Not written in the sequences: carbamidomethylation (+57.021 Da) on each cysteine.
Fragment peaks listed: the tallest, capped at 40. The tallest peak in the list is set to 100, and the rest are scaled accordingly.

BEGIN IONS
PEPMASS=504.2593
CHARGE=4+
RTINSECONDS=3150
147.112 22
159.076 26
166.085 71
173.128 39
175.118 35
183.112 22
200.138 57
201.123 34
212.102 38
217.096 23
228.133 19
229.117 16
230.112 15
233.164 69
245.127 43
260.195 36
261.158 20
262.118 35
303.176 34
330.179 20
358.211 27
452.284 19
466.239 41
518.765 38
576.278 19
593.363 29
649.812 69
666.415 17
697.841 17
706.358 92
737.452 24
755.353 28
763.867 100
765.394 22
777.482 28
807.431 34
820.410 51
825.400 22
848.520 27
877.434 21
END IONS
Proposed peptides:
* IFNLDLFDRDGNKYGAR (99%)
Molecular formula: C90H136N26O27
Theoretical neutral mass: 2013.0068 Da
Share of listed intensity explained: 58%
Backbone bonds with an ion: 11 of 16
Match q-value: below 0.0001
Protein: Uncharacterized protein (PHATR_46917, B5Y470)
Residues: 38-54
Precursor neutral mass: 2013.008 Da
Fragment ions: 175.12 [y1]; 200.14 [NL-28 internal]; 201.12 [LD-28 internal]; 228.13 [NL internal]; 229.12 [LD internal]; 233.16 [a2]; 261.16 [b2]; 262.12 [FN internal]; 303.18 [y3]; 466.24 [y4]; 518.77 [y9^2+]; 576.28 [y10^2+]; 649.81 [y11^2+]; 697.84 [y12-17^2+]; 706.36 [y12^2+]; 755.35 [y13-17^2+]; 763.87 [y13^2+]; 765.39 [y7]; 820.41 [y14^2+]; 877.43 [y15^2+]

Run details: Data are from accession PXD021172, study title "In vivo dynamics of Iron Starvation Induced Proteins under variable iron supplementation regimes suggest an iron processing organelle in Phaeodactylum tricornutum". The sample was taken from Phaeodactylum tricornutum. Conditions of this sample: material: cells. The digesting enzyme was trypsin. Acquisition instrument: Q Exactive Plus.